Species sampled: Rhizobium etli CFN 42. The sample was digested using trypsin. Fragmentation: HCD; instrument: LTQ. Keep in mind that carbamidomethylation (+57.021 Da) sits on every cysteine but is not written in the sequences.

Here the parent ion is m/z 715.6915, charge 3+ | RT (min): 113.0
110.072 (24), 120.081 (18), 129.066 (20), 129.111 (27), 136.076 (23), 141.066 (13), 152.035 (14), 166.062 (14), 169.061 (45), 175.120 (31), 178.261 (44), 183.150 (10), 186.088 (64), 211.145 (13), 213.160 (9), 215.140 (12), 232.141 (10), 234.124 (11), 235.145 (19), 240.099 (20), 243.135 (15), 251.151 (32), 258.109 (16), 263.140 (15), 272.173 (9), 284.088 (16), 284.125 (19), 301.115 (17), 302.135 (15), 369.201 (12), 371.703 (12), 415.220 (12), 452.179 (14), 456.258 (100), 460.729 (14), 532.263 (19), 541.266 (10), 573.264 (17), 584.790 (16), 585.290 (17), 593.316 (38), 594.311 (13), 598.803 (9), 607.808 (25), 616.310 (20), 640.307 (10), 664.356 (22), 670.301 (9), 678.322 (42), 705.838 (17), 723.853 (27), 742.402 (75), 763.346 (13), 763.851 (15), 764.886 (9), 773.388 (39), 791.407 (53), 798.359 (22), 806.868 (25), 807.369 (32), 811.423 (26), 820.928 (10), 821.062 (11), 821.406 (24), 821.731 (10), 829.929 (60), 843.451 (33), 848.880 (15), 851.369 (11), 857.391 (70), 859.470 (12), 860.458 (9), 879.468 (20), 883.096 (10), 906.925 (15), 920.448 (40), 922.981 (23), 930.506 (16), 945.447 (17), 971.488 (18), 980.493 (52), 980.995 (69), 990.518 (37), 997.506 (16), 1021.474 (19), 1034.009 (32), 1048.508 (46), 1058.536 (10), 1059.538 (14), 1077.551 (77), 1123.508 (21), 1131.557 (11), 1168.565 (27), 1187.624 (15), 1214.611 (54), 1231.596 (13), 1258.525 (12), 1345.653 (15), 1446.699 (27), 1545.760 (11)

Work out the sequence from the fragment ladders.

Precursor m/z 715.6915 at 3+ works out to 2144.053 Da neutral mass.

y series read C-terminus first; origin at water plus a proton (19.018):
y1 175.120: +156.102 = R
y2 232.141: +57.021 = G
y3 369.201: +137.060 = H
y4 532.263: +163.062 = Y
y6 742.402: +210.139 = tentatively L/I + P, order unknown
y7 843.451: +101.049 = T
y8 990.518: +147.067 = F
y9 1077.551: +87.033 = S
y10 1214.611: +137.060 = H
y11 1345.653: +131.042 = M
y12 1446.699: +101.046 = T
y13 1545.760: +99.061 = V
Final y -> MH+: 599.30 = an open gap

Stepping through the b ions from the N-terminus, beginning from a proton (1.007):
b2 186.088: +185.081 = tentatively A + N, or G + Q, order unknown
b3 301.115: +115.027 = D

b 301.115 plus y 1545.760 differs from the neutral mass plus two protons by 299.19 = an open gap

Together the steps give [gap 185.081]D[gap 299.19]VTMHSFT[gap 210.139]YHGR, with each open stretch written as its mass.

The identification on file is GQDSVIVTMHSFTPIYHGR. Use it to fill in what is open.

185.081 = GQ (calculated 185.080)
299.19 = SVI (calculated 299.185)
210.139 = PI (calculated 210.137)
The peptide's calculated mass is 2144.047 Da.

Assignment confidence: almost certain, 99%
Assigned peaks:
mz,ion
110.07,imm H
120.08,imm F
136.08,imm Y
169.06,b2-17
175.12,y1
186.09,b2
232.14,y2
284.09,b3-17
284.13,internal DSV-18
301.12,b3
302.14,internal DSV
369.20,y3
371.70,y6^2
415.22,internal DSVI
532.26,y4
598.80,y10-18^2
607.81,y10^2
723.85,y12^2
742.40,y6
773.39,y13^2
820.93,y14-18^2
829.93,y14^2
843.45,y7
879.47,y15^2
922.98,y16^2
971.49,y17-18^2
980.49,y17^2
981.00,y17^2 M+1
990.52,y8
1059.54,y9-18
1077.55,y9
1214.61,y10
1345.65,y11
1446.70,y12
1545.76,y13
Probable second peptide in the scan: IHPDGTGLEQVTSDNQGNWFAHPSPR, 4+, precursor 715.84. Ions: b2 251.15, y2 272.17, y4 456.26, y5 593.32, y6 664.36, b7 678.32, b8 791.41, y7 811.42, b9 920.45, y8 997.51, b10 1048.51, y10 1168.57